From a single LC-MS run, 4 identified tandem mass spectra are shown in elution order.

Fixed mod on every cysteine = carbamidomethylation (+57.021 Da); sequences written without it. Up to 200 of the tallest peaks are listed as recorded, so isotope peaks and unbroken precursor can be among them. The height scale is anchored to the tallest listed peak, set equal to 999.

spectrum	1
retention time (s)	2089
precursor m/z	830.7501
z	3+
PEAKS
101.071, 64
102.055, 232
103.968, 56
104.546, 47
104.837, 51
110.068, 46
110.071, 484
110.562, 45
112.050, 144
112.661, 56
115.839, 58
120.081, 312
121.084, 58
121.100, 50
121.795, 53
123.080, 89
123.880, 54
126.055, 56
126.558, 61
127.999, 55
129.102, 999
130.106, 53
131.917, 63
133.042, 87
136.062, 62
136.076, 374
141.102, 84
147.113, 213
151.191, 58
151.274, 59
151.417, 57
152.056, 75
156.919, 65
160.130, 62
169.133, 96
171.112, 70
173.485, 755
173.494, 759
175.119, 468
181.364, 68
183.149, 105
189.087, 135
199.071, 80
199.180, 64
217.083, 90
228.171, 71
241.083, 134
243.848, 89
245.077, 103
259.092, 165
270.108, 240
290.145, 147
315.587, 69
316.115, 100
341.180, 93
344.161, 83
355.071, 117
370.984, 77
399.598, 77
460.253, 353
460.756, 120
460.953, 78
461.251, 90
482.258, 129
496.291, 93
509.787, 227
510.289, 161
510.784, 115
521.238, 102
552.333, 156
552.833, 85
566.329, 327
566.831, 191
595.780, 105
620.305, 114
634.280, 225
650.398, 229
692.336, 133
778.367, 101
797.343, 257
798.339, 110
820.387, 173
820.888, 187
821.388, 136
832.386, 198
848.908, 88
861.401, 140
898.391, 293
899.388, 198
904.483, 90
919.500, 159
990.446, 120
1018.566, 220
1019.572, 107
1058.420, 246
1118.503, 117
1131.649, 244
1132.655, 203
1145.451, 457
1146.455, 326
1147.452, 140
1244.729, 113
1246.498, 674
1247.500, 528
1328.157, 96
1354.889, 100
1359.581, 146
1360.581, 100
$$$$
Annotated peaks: 175.119 y1 +R, 290.145 y2 +D, 634.280 y5 +NTE, 797.343 y6 +Y, 898.391 y7 +T, 1058.420 y8 +C, 1145.451 y9 +S, 1246.498 y10 +T, 1359.581 y11 +I, 228.171 b2 +KV, 650.398 b6, 919.500 b9 +PGD, 460.253 b9^2+, 1018.566 b10 +V, 509.787 b10^2+, 1131.649 b11 +L, 566.329 b11^2+, 1244.729 b12 +I, 270.108 internal PGD, 482.258 internal PGDVL, 102.055 Imm-E, 110.071 Imm-H, 133.042 Imm-C(cam), 136.076 Imm-Y, 460.756 b9^2+ isotope, 510.289 b10^2+ isotope, 566.831 b11^2+ isotope, 798.339 y6 isotope, 899.388 y7 isotope, 1019.572 b10 isotope, 1132.655 b11 isotope, 1146.455 y9 isotope, 1147.452 y9 2nd isotope, 1247.500 y10 isotope, 1360.581 y11 isotope
Best match: KVVSVHPGDVLITSCTYNTEDR - almost certain, 99%
Protein's organism: Homo sapiens | Measured neutral mass: 2489.228 Da | Stretches of unproven order: K1-V2, V3-H6, P7-D9, N18-E20

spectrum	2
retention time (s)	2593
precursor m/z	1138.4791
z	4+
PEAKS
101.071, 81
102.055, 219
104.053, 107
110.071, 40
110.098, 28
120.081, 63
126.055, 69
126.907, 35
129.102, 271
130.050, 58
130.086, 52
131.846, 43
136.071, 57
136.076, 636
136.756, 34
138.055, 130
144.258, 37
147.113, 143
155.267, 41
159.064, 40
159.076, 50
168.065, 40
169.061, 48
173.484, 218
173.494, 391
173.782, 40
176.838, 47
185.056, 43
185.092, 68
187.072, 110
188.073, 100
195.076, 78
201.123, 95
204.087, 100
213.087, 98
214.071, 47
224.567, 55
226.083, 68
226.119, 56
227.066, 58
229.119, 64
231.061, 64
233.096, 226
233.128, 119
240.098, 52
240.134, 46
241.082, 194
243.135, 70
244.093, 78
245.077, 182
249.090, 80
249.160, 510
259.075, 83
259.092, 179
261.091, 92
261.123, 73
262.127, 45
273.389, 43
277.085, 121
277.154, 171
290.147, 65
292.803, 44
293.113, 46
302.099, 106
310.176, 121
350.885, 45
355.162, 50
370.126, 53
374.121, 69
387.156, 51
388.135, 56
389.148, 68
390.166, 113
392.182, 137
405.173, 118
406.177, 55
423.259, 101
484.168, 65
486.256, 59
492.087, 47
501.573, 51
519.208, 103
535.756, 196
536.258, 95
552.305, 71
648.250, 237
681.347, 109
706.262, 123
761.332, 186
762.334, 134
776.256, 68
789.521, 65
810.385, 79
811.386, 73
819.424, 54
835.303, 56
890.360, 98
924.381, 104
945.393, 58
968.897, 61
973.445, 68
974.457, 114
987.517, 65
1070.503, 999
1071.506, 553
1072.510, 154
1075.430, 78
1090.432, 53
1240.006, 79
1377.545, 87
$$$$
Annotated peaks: 147.113 y1 +K, 310.176 y2 +Y, 423.259 y3 +I, 552.305 y4 +E, 681.347 y5 +E, 810.385 y6 +E, 973.445 y7 +Y, 1070.503 y8 +P, 535.756 y8^2+, 277.154 b2 +YL, 392.182 b3 +D, 129.102 y1-H2O, 130.086 y1-NH3, 249.160 a2, 302.099 internal DEG, 370.126 internal EEE-H2O, 374.121 internal DEE, 388.135 internal EEE, 390.166 internal LEM(ox), 486.256 internal KDEL, 519.208 internal ELEM(ox), 648.250 internal PYEEE, 761.332 internal PYEEEI, 101.071 Imm-Q, 102.055 Imm-E, 104.053 Imm-M, 136.076 Imm-Y, 536.258 y8^2+ isotope, 762.334 internal PYEEEI isotope, 811.386 y6 isotope, 1071.506 y8 isotope, 1072.510 y8 2nd isotope
Best match: YLDEGETDEDKM(ox)EEYKDELEM(ox)QQDEENLPYEEEIYK - highly likely, 90%
Protein's organism: Homo sapiens | Measured neutral mass: 4549.887 Da | Stretches of unproven order: Y1-L2, E4-L28

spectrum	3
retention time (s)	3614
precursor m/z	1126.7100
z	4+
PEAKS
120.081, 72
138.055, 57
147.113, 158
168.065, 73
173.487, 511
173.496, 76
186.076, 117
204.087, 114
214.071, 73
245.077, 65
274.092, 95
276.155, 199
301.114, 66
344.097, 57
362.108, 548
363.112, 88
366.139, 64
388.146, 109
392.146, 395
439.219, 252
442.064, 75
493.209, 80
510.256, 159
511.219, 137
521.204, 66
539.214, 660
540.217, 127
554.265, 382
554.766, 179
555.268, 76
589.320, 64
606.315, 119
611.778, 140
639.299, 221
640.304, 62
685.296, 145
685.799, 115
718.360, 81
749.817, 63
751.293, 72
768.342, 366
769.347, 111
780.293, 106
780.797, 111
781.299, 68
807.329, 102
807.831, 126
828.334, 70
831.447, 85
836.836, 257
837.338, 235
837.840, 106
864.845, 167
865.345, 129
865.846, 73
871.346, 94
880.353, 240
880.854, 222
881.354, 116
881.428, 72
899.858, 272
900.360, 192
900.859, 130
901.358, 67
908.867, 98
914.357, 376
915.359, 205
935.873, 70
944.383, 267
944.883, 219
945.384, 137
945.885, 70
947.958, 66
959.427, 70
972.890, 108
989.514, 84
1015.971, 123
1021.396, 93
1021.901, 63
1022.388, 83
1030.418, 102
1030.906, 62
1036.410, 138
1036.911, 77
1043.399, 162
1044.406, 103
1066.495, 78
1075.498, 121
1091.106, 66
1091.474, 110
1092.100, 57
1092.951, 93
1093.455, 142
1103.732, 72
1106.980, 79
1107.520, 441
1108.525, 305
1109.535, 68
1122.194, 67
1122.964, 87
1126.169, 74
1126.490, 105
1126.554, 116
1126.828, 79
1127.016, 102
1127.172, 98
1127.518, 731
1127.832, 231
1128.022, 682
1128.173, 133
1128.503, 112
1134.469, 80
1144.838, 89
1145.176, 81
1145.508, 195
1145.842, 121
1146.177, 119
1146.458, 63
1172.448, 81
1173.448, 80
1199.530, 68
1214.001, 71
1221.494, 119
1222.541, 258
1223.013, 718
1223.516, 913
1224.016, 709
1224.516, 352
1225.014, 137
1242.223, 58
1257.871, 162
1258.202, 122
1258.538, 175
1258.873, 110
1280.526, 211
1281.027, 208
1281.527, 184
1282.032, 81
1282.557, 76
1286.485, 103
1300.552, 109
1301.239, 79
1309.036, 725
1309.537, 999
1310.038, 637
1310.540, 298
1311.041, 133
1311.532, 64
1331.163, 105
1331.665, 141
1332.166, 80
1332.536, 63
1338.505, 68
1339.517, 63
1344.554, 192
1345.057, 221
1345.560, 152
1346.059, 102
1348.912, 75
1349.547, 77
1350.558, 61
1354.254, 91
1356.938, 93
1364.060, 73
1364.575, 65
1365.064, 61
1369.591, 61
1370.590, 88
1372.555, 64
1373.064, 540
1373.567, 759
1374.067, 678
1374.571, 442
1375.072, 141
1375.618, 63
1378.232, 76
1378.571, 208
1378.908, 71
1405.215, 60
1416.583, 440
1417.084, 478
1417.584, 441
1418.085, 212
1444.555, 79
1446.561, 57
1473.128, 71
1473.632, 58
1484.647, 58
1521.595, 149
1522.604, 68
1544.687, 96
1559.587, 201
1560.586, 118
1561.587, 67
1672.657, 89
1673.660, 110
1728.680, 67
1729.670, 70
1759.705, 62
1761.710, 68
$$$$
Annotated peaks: 147.113 y1 +K, 276.155 y2 +E, 439.219 y3 +Y, 510.256 y4 +A, 639.299 y5 +E, 768.342 y6 +E, 881.428 y7 +I, 1107.520 y9 +PE, 554.265 y9^2+, 1222.541 y10 +D, 611.778 y10^2+, 1369.591 y11 +M(ox), 685.296 y11^2+, 749.817 y12^2+ +E, 807.329 y13^2+ +D, 1728.680 y14 +D, 864.845 y14^2+, 1036.410 y17^2+ +DDI, 1092.951 y18^2+ +L, 1223.013 y20^2+ +PY, 1280.526 y21^2+ +D, 1309.036 y22^2+ +G, 1344.554 y23^2+ +A, 1373.064 y24^2+ +G, 1416.583 y25^2+ +S, 1473.128 y26^2+ +L, 245.077 b2 +ED, 392.146 b3 +F, 539.214 b4 +F, 751.293 b6 +PD, 914.357 b7 +Y, 1043.399 b8 +E, 1172.448 b9 +E, 1286.485 b10 +N, 1444.555 b12 +GT, 1559.587 b13 +D, 1672.657 b14 +L, 1759.705 b15 +S, 1214.001 y20-H2O^2+, 1364.060 y24-H2O^2+, 521.204 b4-H2O, 511.219 a4, 301.114 internal ENG, 388.146 internal NGTD, 120.081 Imm-F, 540.217 b4 isotope, 554.766 y9^2+ isotope, 555.268 y9^2+ 2nd isotope, 640.304 y5 isotope, 685.799 y11^2+ isotope, 769.347 y6 isotope, 807.831 y13^2+ isotope, 865.345 y14^2+ isotope, 865.846 y14^2+ 2nd isotope, 915.359 b7 isotope, 1036.911 y17^2+ isotope, 1044.406 b8 isotope, 1093.455 y18^2+ isotope, 1108.525 y9 isotope, 1109.535 y9 2nd isotope, 1173.448 b9 isotope, 1223.516 y20^2+ isotope, 1224.016 y20^2+ 2nd isotope, 1224.516 y20^2+ 3rd isotope, 1281.027 y21^2+ isotope, 1281.527 y21^2+ 2nd isotope, 1282.032 y21^2+ 3rd isotope, 1309.537 y22^2+ isotope, 1310.038 y22^2+ 2nd isotope, 1310.540 y22^2+ 3rd isotope, 1345.057 y23^2+ isotope, 1345.560 y23^2+ 2nd isotope, 1346.059 y23^2+ 3rd isotope, 1370.590 y11 isotope, 1373.567 y24^2+ isotope, 1374.067 y24^2+ 2nd isotope, 1374.571 y24^2+ 3rd isotope, 1417.084 y25^2+ isotope, 1417.584 y25^2+ 2nd isotope, 1418.085 y25^2+ 3rd isotope, 1473.632 y26^2+ isotope, 1560.586 b13 isotope, 1561.587 b13 2nd isotope, 1673.660 b14 isotope, 1729.670 y14 isotope
Best match: EDFFPDYEENGTDLSGAGDPYLDDIDDEM(ox)DPEIEEAYEK - almost certain, 98%
Protein's organism: Homo sapiens | Measured neutral mass: 4502.811 Da | Stretches of unproven order: E1-D2, P5-D6, G11-T12, P20-Y21, D23-I25, P31-E32

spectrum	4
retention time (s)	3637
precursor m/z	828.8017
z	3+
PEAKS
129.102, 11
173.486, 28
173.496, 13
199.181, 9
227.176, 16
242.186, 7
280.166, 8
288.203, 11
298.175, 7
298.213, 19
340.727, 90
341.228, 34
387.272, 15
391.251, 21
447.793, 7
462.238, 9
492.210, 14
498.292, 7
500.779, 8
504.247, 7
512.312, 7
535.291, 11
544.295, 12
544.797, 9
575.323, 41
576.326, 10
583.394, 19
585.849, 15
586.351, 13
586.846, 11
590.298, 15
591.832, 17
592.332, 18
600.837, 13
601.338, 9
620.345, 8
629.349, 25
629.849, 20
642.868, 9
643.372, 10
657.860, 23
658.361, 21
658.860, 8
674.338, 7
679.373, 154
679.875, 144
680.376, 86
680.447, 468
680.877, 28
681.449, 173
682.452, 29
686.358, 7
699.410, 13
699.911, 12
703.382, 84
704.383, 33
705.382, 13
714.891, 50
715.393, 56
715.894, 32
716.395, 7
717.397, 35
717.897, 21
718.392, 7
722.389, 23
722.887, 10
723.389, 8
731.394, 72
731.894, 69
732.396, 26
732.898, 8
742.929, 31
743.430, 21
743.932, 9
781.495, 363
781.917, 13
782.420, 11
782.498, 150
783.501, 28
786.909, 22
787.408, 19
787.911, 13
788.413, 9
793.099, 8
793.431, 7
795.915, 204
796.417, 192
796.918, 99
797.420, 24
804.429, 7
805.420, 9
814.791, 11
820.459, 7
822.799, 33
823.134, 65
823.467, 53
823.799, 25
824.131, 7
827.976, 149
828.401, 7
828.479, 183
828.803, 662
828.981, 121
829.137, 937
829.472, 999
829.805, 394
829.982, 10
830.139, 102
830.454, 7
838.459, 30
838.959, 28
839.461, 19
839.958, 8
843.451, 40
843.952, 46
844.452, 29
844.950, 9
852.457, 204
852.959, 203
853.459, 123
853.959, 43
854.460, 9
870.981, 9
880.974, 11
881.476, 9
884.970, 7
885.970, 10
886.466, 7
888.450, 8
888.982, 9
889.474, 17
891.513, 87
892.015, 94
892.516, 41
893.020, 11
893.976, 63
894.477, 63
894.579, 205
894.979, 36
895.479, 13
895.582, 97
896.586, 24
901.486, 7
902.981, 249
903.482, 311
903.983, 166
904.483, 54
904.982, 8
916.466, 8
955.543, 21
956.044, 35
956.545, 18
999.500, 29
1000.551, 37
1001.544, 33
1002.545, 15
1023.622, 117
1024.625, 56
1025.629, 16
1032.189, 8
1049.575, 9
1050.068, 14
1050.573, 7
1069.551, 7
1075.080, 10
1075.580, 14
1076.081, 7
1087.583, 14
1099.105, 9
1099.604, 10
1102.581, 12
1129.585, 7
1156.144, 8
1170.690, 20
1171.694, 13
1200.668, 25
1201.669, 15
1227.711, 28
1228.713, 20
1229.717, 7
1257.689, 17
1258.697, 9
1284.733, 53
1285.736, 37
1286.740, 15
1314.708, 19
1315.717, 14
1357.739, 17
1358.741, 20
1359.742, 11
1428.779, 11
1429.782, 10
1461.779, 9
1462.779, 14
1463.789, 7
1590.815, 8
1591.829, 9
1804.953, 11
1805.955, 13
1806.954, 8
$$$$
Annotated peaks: 1000.551 y9, 500.779 y9^2+, 1087.583 y10 +S, 544.295 y10^2+, 1200.668 y11 +L, 600.837 y11^2+, 1428.779 y13 +EV, 714.891 y13^2+, 830.454 b7, 1284.733 b11, 642.868 b11^2+, 699.410 b12^2+ +L, 742.929 b13^2+ +S, 901.486 b16^2+ +GEM, 129.102 y1-H2O, 535.291 y10-H2O^2+, 591.832 y11-H2O^2+, 822.799 prec-H2O^3+, 823.134 prec-NH3^3+, 828.803 prec^3+, 544.797 y10^2+ isotope, 592.332 y11-H2O^2+ isotope, 601.338 y11^2+ isotope, 643.372 b11^2+ isotope, 699.911 b12^2+ isotope, 715.393 y13^2+ isotope, 715.894 y13^2+ 2nd isotope, 716.395 y13^2+ 3rd isotope, 743.430 b13^2+ isotope, 743.932 b13^2+ 2nd isotope, 823.467 prec-NH3^3+ isotope, 823.799 prec-NH3^3+ 2nd isotope, 824.131 prec-NH3^3+ 3rd isotope, 829.137 prec^3+ isotope, 829.472 prec^3+ 2nd isotope, 829.805 prec^3+ 3rd isotope, 1201.669 y11 isotope, 1285.736 b11 isotope, 1286.740 b11 2nd isotope, 1429.782 y13 isotope
Best match: DGRM(ox)LIKLLEVLSGEMLPKPTK - highly likely, 90%
Protein's organism: Homo sapiens | Measured neutral mass: 2483.383 Da | Stretches of unproven order: D1-K7, E10-V11, G14-M16, L17-K22

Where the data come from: The material is from Homo sapiens. The study maps GalNAc-type O-glycosylation and glycosaminoglycan (GAG) attachment sites on neuronal proteins. These runs analyse GAG-glycopeptides from the secretome of wild-type SH-SY5Y neuroblastoma cells, used to identify GAG attachment sites, for example on Chromogranin A. The sample: strain: SH-SY5Y; material: conditioned culture medium (secretome); genotype: wild type; medium: serum-free RPMI. For digestion, trypsin was used. These are HCD spectra acquired on Orbitrap Fusion.